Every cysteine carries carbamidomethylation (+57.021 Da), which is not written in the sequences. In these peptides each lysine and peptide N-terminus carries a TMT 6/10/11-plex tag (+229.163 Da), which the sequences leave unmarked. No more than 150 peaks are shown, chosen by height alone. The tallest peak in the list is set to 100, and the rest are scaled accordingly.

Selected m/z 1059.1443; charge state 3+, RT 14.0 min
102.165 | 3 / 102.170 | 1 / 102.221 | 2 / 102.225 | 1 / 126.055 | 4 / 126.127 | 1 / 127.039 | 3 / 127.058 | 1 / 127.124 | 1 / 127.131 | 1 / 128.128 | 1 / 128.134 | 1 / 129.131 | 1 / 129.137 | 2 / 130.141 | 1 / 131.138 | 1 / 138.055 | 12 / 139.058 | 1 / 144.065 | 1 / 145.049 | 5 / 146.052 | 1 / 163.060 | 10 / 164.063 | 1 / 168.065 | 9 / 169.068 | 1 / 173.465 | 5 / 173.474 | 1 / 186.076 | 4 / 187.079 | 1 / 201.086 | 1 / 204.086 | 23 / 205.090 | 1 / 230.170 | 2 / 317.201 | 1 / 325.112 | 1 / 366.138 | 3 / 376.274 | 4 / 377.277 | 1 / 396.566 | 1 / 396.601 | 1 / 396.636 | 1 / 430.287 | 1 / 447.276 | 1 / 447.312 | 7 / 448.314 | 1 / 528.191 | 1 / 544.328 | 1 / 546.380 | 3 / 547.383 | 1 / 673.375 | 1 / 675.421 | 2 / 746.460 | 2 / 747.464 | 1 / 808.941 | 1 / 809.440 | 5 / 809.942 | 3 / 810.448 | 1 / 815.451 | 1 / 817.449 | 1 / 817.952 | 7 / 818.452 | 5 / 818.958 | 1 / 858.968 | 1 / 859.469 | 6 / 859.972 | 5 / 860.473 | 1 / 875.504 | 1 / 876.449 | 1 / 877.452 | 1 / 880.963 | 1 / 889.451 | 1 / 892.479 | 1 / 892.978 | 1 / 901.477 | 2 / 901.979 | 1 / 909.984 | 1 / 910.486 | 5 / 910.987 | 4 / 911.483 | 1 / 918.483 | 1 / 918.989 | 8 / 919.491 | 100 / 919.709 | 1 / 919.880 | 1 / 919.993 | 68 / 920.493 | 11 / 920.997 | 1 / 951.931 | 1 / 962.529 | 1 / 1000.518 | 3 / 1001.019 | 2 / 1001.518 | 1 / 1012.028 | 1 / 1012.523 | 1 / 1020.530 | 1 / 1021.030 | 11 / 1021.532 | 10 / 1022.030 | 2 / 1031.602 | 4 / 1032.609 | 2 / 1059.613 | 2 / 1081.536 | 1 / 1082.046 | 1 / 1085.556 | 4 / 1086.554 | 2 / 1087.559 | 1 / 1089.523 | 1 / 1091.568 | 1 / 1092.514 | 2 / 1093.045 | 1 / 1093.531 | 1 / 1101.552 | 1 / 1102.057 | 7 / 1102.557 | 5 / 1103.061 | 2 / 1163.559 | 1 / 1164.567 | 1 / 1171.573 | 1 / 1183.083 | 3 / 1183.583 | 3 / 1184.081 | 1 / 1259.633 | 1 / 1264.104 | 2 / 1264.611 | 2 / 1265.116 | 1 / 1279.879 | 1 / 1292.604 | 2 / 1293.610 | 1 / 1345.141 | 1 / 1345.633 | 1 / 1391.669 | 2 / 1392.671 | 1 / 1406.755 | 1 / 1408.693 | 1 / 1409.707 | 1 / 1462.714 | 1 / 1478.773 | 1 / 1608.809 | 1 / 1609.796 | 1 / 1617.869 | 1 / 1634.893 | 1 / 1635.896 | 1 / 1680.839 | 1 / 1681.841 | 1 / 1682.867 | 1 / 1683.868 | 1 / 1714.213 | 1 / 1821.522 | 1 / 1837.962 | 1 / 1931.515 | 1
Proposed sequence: SLN[Glycan:HexNAc2Hex7]ESEAEVAK
Match confidence: highly likely, 90%
Precursor error: -3.2 ppm
Protein: Peptide hydrolase (CTHT_0000910, G0RYX4)
Organism: Chaetomium thermophilum
Precursor neutral mass: 3174.411 Da
Residues the ladder does not order: S1-E4, S5-E6
Peaks accounted for:
376.274 y1+
447.312 y2+
546.380 y3+
675.421 y4+
746.460 y5+
962.529 y7+
138.055 HexNAc fragment oxonium
144.065 HexNAc fragment oxonium
168.065 HexNAc-2H2O oxonium
186.076 HexNAc-H2O oxonium
204.086 HexNAc oxonium
366.138 HexHexNAc oxonium
817.952 Y0++
919.491 Y1++
1021.030 Y2++
1102.057 Y3++
1183.083 Y4++
1264.104 Y5++
201.086 internal EA
230.170 cleaved tag
126.127 reporter ion
127.124 reporter ion
127.131 reporter ion
128.128 reporter ion
128.134 reporter ion
129.131 reporter ion
129.137 reporter ion
130.141 reporter ion
131.138 reporter ion
139.058 HexNAc fragment oxonium isotope
169.068 HexNAc-2H2O oxonium isotope
187.079 HexNAc-H2O oxonium isotope
205.090 HexNAc oxonium isotope
377.277 y1+ isotope
448.314 y2+ isotope
547.383 y3+ isotope
747.464 y5+ isotope
818.452 Y0++ isotope
818.958 Y0++ 2nd isotope
919.993 Y1++ isotope
920.493 Y1++ 2nd isotope
920.997 Y1++ 3rd isotope
1021.532 Y2++ isotope
1022.030 Y2++ 2nd isotope
1102.557 Y3++ isotope
1103.061 Y3++ 2nd isotope
1183.583 Y4++ isotope
1184.081 Y4++ 2nd isotope
1264.611 Y5++ isotope
1265.116 Y5++ 2nd isotope

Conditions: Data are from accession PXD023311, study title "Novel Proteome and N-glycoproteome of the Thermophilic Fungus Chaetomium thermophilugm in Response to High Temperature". Sample: Thermochaetoides thermophila. The protease here was trypsin. Precursors were fragmented using HCD; instrument: Q Exactive Plus.